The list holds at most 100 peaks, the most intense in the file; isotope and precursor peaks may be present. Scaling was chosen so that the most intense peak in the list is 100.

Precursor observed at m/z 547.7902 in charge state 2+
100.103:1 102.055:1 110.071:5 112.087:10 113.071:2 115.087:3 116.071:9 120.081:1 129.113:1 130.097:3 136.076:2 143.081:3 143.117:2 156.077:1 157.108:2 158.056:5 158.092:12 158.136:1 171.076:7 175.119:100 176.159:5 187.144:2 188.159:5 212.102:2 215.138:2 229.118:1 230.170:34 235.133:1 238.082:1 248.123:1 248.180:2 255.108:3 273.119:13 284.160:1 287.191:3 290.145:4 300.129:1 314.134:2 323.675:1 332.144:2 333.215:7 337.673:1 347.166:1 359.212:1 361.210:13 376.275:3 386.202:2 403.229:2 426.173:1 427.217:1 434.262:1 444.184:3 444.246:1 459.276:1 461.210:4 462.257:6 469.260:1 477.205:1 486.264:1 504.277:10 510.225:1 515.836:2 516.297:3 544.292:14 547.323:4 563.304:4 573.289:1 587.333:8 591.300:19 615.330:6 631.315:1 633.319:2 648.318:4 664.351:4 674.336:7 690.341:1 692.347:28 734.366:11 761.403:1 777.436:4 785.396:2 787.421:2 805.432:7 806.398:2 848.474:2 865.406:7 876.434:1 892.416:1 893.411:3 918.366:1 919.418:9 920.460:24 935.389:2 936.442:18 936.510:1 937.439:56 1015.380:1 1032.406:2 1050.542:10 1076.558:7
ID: (tmt)-MTETIDR [99%]
PTMs: a TMT 6/10/11-plex tag on the N-terminus
Mass error: +1.6 ppm
Explained intensity: 57%
Backbone bonds with an ion: 6 of 6
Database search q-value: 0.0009
From protein: Rho GTPase-activating protein 26 (NEMVEDRAFT_v1g201260, A7RS04)
Residues: 329-335
Residues the ladder does not order: none
Fragment assignments: 102.06 -> imm E, 112.09 -> imm R-NH3, 129.11 -> imm R, 157.11 -> y1-H2O, 158.09 -> y1-NH3, 175.12 -> y1, 187.14 -> int(TI-CO), 215.14 -> int(TI), 229.12 -> int(ID), 230.17 -> cleaved tag, 273.12 -> y2-NH3, 290.15 -> y2, 314.13 -> int(TET-H2O), 332.14 -> int(TET), 333.22 -> a1, 361.21 -> b1, 386.20 -> y3-NH3, 403.23 -> y3, 434.26 -> a2, 444.25 -> b2-H2O, 462.26 -> b2, 486.26 -> y4-H2O, 504.28 -> y4, 563.30 -> a3, 573.29 -> b3-H2O, 591.30 -> b3, 633.32 -> y5, 664.35 -> a4, 674.34 -> b4-H2O, 692.35 -> b4, 734.37 -> y6, 777.44 -> a5, 787.42 -> b5-H2O, 805.43 -> b5, 920.46 -> b6

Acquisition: The biological source of the sample is Nematostella vectensis. Recorded for this sample: material: decellularized mesoglea (extracellular matrix). Peptides were produced with trypsin as the protease. The data come from Q Exactive.